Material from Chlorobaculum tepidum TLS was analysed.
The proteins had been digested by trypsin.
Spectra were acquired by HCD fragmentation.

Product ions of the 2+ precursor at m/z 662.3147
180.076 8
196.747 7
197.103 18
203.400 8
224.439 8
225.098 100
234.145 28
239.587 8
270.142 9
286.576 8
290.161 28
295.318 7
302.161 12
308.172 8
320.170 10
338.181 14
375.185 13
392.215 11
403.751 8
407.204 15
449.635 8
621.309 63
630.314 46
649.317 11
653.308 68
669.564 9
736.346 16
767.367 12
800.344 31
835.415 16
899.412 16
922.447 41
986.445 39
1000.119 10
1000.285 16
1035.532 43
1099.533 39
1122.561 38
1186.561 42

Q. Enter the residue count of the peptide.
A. Residue count: 13.

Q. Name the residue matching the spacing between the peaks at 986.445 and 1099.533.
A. Difference 113.088, in line with leucine or isoleucine (L/I) (residue mass 113.084).

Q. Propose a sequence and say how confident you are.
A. HSLSVSSSM[Oxidation]SASK, probability 0.99

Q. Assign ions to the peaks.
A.
m/z 225.10: b2
m/z 653.31: precursor-H2O(2+)
m/z 630.31: precursor-CH4SO(2+)
m/z 1035.53: y11-CH4SO
m/z 1186.56: y12
m/z 922.45: y10-CH4SO
m/z 1099.53: y11
m/z 986.45: y10
m/z 1122.56: y12-CH4SO
m/z 800.34: y8
m/z 234.15: y2
m/z 197.10: a2
m/z 736.35: y8-CH4SO
m/z 835.42: y9-CH4SO
m/z 899.41: y9
m/z 407.20: b4-H2O
m/z 338.18: b3
m/z 375.19: y4-NH3
m/z 767.37: b8-H2O
m/z 392.22: y4
m/z 649.32: y7-CH4SO
m/z 320.17: b3-H2O

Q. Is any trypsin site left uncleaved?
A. The peptide contains none.

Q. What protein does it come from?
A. Large ribosomal subunit protein bL34 (rpmH, Q8KGG5), residues 40 to 52.